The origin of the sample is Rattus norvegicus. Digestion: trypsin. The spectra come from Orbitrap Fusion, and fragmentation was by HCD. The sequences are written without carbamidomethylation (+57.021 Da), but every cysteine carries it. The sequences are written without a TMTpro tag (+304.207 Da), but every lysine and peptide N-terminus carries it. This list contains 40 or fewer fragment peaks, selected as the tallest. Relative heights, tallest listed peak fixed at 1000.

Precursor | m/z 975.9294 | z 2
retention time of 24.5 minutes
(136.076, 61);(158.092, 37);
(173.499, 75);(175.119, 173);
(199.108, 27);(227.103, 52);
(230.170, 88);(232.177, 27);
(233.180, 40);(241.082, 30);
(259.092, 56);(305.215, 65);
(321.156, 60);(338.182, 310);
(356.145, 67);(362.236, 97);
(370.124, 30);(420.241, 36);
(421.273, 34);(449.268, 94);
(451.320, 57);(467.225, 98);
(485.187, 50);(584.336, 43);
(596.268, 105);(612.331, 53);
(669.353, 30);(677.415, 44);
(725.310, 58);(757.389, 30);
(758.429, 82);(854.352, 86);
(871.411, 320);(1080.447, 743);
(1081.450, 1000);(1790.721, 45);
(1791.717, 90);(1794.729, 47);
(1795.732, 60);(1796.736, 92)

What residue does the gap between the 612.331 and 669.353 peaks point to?
Observed 57.022, residue mass 57.021, matched to glycine (G).

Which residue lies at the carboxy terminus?
Arginine, symbol R.

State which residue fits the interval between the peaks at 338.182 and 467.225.
That is a gap of 129.043, so it matches glutamate (E) (residue mass 129.043).

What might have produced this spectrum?
GSYGSDPEEEEEYR
Estimated probability: 0.99

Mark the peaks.
136.076 immonium Y; 158.092 y1-NH3; 175.119 y1; 199.108 internal PE-CO; 227.103 internal PE; 241.082 internal EE-H2O; 259.092 internal EE; 305.215 cleaved tag; 321.156 y2-NH3; 338.182 y2; 356.145 internal PEE; 362.236 b1; 421.273 a2; 449.268 b2; 467.225 y3; 485.187 internal PEEE; 584.336 a3; 596.268 y4; 612.331 b3; 669.353 b4; 725.310 y5; 854.352 y6; 871.411 b6; 1080.447 y8; 1081.450 y8 isotope